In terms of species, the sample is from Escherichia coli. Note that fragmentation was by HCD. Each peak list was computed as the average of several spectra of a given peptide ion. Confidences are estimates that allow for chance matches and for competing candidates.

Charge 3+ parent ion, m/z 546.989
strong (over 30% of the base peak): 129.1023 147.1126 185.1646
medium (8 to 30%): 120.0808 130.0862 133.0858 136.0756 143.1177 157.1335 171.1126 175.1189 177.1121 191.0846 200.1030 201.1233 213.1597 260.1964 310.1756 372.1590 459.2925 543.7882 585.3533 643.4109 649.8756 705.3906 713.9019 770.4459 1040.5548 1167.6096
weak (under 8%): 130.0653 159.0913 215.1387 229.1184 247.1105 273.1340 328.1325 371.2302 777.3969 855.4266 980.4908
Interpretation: VLQEQRLEAIAQIK
Posterior probability: 99%
Chemical formula: C72H127N21O22 | Protein: Uncharacterized protein YhiI (yhiI, P37626) | Location: 82-95 | Organism: Escherichia coli | Order not shown by the fragments: Q5-E8, A9-I10, A11-Q12
Assignments: 185.1646 is a2, 129.1023 is y1-18, 147.1126 is y1, 713.9019 is y12^2, 260.1964 is y2, 213.1597 is b2, 130.0862 is y1-17, 459.2925 is y4, 649.8756 is y11^2, 705.3906 is y12-17^2, 200.1030 is int(AQ), 585.3533 is y10^2, 770.4459 is y13^2, 643.4109 is y6, 371.2302 is y3-17